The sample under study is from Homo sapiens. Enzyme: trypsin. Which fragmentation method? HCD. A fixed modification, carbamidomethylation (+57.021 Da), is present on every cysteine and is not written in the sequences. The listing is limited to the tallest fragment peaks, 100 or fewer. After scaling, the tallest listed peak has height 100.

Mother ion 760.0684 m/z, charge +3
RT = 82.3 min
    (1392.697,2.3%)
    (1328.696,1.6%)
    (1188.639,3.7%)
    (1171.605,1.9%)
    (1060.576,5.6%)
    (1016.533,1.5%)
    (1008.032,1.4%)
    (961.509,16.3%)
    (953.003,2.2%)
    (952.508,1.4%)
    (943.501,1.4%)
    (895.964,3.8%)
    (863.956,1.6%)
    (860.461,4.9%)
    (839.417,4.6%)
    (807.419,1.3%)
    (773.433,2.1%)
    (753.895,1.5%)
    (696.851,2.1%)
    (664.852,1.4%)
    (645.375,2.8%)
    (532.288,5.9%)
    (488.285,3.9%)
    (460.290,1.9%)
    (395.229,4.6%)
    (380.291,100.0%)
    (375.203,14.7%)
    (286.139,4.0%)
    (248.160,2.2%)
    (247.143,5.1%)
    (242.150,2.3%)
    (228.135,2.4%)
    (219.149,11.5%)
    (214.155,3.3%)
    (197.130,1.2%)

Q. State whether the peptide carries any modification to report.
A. Yes. The peptide carries the following: oxidation on M10.

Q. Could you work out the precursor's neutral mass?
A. Using (m/z − 1.00728) × 3, the mass is 2277.183 Da.

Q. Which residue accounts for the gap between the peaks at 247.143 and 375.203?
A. The separation is 128.060, consistent with glutamine (Q) at residue mass 128.059.

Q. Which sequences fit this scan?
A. FVQILGDLGM(+15.99)QVTSQIHFTK
Match probability: 0.99

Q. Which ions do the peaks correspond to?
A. 214.155 int(QI-28); 219.149 a2; 228.135 int(VQ); 242.150 int(QI); 247.143 b2; 248.160 y2; 286.139 int(LGD); 375.203 b3; 395.229 y3; 460.290 a4; 488.285 b4; 532.288 y4; 645.375 y5; 664.852 y12-64(2+); 696.851 y12(2+); 807.419 y15-64(2+); 839.417 y15(2+); 860.461 y7; 863.956 y16-64(2+); 895.964 y16(2+); 943.501 y8-18; 952.508 y17(2+); 953.003 y17(2+) 13C; 961.509 y8; 1008.032 y18-17(2+); 1016.533 y18(2+); 1060.576 y9; 1171.605 y10-17; 1188.639 y10; 1328.696 y12-64; 1392.697 y12

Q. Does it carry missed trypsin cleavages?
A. Zero.

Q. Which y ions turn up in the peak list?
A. y2, y3, y4, y5, y7, y8, y9, y10, y12, y15, y16, y17 and y18.

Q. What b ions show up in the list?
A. b2, b3 and b4.